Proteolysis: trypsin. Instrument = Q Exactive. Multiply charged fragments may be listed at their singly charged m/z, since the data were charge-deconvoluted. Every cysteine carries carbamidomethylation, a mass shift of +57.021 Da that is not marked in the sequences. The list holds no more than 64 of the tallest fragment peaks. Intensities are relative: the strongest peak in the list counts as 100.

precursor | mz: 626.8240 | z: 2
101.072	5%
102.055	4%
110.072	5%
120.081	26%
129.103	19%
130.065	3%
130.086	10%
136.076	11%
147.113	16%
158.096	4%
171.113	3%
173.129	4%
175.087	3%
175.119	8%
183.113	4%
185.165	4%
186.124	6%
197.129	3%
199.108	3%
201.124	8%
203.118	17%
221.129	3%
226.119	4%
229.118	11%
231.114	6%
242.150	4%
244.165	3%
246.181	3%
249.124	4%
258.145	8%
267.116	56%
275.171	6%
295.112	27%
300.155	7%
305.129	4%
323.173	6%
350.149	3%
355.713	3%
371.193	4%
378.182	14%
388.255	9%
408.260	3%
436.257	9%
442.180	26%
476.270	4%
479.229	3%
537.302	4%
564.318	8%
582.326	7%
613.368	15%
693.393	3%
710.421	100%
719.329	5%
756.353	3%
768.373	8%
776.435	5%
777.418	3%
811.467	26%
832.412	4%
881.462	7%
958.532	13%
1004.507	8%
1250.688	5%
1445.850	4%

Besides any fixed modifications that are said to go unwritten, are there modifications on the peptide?
Yes. On the peptide: oxidation on M1.

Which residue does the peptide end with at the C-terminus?
K, that is, lysine.

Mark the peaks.
710.421: y6, 267.116: a2, 295.112: b2, 120.081: immonium F, 811.467: y7, 442.180: b3, 129.103: y1-H2O, 147.113: y1, 613.368: y5, 378.182: b3-CH4SO, 958.532: y8, 130.086: y1-NH3, 388.255: y3, 436.257: internal PPQL, 258.145: y2-NH3, 564.318: internal PPQLQ, 231.114: b2-CH4SO, 323.173: internal PPQ, 275.171: y2, 101.072: immonium Q, 719.329: b6-H2O, 249.124: internal FT, 242.150: internal QL, 226.119: internal PQ, 693.393: y6-NH3, 199.108: internal TP, 171.113: internal TP-CO, 355.713: y6^2, 221.129: internal FT-CO, 479.229: b4-CH4SO

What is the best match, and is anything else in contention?
* M[Oxidation]FFTPPQLQK 99%

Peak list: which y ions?
y1, y2, y3, y5, y6, y7 and y8.

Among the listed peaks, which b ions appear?
b2 and b3.